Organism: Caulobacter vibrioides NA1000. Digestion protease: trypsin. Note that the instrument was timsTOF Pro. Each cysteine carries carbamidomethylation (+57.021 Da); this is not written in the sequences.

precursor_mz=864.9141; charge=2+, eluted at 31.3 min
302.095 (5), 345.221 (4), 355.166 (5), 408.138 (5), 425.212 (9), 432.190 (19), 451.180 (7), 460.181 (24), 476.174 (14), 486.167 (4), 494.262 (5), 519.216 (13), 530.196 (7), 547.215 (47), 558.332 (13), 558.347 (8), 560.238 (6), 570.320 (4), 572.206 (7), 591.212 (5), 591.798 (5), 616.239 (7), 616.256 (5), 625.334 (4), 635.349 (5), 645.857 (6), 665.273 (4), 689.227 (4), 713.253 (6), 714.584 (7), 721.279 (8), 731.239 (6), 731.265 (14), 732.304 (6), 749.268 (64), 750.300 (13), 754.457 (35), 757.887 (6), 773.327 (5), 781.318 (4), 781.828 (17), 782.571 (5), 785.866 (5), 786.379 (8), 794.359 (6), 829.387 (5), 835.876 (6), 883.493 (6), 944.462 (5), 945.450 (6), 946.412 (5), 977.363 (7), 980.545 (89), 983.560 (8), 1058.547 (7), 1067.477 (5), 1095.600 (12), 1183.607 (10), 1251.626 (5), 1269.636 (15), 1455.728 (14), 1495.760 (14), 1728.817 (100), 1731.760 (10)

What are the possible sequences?
ASDWSSDPEPVAAAVAR (99%)

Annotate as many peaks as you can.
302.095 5 ?
345.221 4 y3
355.166 5 ?
408.138 5 ?
425.212 9 ?
432.190 19 ?
451.180 7 ?
460.181 24 b4
476.174 14 int SDWS
486.167 4 ?
494.262 5 ?
519.216 13 a5
530.196 7 ?
547.215 47 b5
558.332 13 y6
558.347 8 ?
560.238 6 ?
570.320 4 ?
572.206 7 ?
591.212 5 ?
591.798 5 y12^2+
616.239 7 b6-H2O
616.256 5 ?
625.334 4 ?
635.349 5 ?
645.857 6 ?
665.273 4 ?
689.227 4 ?
713.253 6 ?
714.584 7 ?
721.279 8 a7
731.239 6 ?
731.265 14 b7-H2O
732.304 6 ?
749.268 64 b7
750.300 13 ?
754.457 35 y8
757.887 6 ?
773.327 5 ?
781.318 4 ?
781.828 17 ?
782.571 5 ?
785.866 5 y15^2+
786.379 8 ?
794.359 6 ?
829.387 5 y16^2+
835.876 6 ?
883.493 6 y9
944.462 5 ?
945.450 6 ?
946.412 5 ?
977.363 7 ?
980.545 89 y10
983.560 8 ?
1058.547 7 ?
1067.477 5 ?
1095.600 12 ?
1183.607 10 ?
1251.626 5 y13-H2O
1269.636 15 y13
1455.728 14 y14
1495.760 14 ?
1728.817 100 precursor
1731.760 10 ?

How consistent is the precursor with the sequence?
Calc. m/z 864.9130, error +1.3 ppm.

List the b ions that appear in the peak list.
b4, b5 and b7.

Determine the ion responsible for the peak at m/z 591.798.
What appears at m/z 591.798 is y12^2+, namely the last 12 residues (SDPEPVAAAVAR), charge 2+.